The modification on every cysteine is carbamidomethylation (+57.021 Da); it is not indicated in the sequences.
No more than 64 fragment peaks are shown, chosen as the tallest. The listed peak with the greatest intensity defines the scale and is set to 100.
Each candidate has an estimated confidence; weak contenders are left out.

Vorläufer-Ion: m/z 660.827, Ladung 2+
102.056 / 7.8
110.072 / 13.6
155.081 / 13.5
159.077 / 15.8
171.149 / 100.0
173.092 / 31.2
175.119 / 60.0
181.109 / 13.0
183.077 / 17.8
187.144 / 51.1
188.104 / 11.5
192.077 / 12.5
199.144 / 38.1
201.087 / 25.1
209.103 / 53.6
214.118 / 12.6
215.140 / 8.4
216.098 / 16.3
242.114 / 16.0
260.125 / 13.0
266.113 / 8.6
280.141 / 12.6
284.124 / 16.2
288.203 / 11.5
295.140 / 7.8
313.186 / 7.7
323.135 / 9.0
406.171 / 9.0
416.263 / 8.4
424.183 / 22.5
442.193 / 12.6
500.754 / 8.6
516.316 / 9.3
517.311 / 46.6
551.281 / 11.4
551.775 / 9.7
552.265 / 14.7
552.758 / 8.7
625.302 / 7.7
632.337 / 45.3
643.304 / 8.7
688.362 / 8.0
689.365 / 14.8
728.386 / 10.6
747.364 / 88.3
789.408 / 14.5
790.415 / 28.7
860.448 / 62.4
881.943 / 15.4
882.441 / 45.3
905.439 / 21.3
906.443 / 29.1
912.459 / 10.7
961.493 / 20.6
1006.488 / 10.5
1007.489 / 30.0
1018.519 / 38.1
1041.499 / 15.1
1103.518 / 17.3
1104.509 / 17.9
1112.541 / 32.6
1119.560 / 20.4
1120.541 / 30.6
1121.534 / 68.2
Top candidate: EATGTLDDTQLR isolated at M+1 - 0.90
Chemical formula: C53H90N16O23; Share of listed intensity explained: 39%; Observed mass: 1319.639 Da (M+1 peak)
Fragment assignments: 175.119: y(1); 288.203: y(2); 416.263: y(3); 517.311: y(4); 632.337: y(5); 747.364: y(6); 860.448: y(7); 961.493: y(8); 1018.519: y(9); 1119.560: y(10); 201.087: b(2); 500.754: y(9)-H2O(2+); 551.281: y(10)-H2O(2+); 551.775: y(10)-NH3(2+); 183.077: b(2)-H2O; 284.124: b(3)-H2O; 442.193: b(5)-H2O; 102.056: a(1); 173.092: a(2); 242.114: int TGT-H2O; 260.125: int TGT

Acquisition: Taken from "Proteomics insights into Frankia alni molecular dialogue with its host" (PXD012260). The sample was obtained from Frankia alni ACN14a. The sample: strain: ACN14a. Peptides were produced with trypsin as the protease. What were the spectra measured on? Q Exactive.